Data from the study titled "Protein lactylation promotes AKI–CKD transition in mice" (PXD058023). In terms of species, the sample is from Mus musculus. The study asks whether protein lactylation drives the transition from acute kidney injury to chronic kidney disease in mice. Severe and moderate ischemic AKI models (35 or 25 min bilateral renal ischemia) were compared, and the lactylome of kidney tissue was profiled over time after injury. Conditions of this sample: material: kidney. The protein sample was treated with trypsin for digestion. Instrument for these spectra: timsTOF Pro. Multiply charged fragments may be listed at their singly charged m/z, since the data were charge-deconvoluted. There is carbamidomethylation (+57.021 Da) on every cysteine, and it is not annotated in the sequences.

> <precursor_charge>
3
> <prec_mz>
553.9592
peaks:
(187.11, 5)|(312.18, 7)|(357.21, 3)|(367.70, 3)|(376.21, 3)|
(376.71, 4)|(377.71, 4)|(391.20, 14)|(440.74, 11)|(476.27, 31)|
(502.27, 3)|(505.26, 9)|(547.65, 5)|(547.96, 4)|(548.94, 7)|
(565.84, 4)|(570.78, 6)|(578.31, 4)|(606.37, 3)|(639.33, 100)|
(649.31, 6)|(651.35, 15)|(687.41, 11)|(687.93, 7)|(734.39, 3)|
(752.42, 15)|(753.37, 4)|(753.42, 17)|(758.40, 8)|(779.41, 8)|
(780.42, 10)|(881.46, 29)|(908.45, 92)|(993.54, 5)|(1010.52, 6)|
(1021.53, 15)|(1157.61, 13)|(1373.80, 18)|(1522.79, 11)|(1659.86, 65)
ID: FKDIFQEIYDK(+86.04)K 0.75 / FKDIFQEIYDKK(+86.04) 0.15
Protein match: Isocitrate dehydrogenase [NADP] cytoplasmic (Idh1, O88844)
Position in protein: 223-234
Protein's organism: Mus musculus
Annotated peaks for the leading candidate:
y3: 476.27
y4: 639.33
y5: 752.42
y5++: 376.71
y6: 881.46
y7++: 505.26
b3: 391.20
b5: 651.35
b6: 779.41
b7: 908.45
b8: 1021.53
b8-H2O++: 502.27
a8: 993.54
precursor-H2O+++: 547.96
precursor: 1659.86